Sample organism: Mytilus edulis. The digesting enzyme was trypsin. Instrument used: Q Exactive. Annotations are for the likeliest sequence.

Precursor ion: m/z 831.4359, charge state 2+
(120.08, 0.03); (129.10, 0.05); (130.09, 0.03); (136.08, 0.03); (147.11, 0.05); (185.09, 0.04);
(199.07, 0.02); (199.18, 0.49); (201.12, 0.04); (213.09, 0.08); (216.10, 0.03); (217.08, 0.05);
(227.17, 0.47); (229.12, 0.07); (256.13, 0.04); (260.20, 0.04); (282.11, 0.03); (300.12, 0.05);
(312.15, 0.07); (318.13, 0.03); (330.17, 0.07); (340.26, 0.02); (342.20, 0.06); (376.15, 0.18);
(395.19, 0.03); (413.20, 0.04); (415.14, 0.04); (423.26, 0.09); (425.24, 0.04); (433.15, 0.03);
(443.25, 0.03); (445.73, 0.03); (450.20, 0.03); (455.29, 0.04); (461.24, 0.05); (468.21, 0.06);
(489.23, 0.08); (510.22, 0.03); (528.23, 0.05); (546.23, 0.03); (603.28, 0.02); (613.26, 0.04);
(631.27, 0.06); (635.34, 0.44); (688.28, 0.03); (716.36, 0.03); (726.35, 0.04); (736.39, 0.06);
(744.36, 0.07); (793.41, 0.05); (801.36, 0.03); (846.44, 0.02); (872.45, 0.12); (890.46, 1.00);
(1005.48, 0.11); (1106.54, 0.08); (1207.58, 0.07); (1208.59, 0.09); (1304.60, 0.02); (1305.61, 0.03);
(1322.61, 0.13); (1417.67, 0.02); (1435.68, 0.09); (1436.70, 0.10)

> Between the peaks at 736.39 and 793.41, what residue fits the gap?
For a gap of 57.02, the match is glycine (G), with residue mass 57.02.

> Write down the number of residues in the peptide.
The peptide has 15 residues.

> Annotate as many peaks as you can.
890.46	y8
199.18	a2
227.17	b2
635.34	y5
376.15	int. PDY
1322.61	y12
872.45	y8-H2O
1005.48	y9
1208.59	y11 M+1
1435.68	y13
423.26	y3
213.09	int. DP
1106.54	y10
489.23	int. PDYI
1207.58	y11
229.12	int. LD
330.17	int. LDT
312.15	int. LDT-H2O
342.20	int. LLD
468.21	int. PGTPD
631.27	int. PGTPDY
736.39	y6
217.08	int. DT
793.41	y7
300.12	int. DTT-H2O
147.11	y1
129.10	y1-H2O
256.13	int. PGT
260.20	y2
185.09	int. DP-CO
201.12	int. LD-CO
455.29	b4
433.15	int. DTTD
136.08	immonium Y
1305.61	y12-H2O M+1
445.73	y8²⁺
130.09	y1-NH3
443.25	int. LLDT
318.13	int. DTT
1417.67	y13-H2O
1304.60	y12-H2O
340.26	b3
199.07	int. DT-H2O

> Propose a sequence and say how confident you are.
ILLDTTDPGTPDYIK
Confidence: 99%
Could also be: nothing close

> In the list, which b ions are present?
b2, b3 and b4.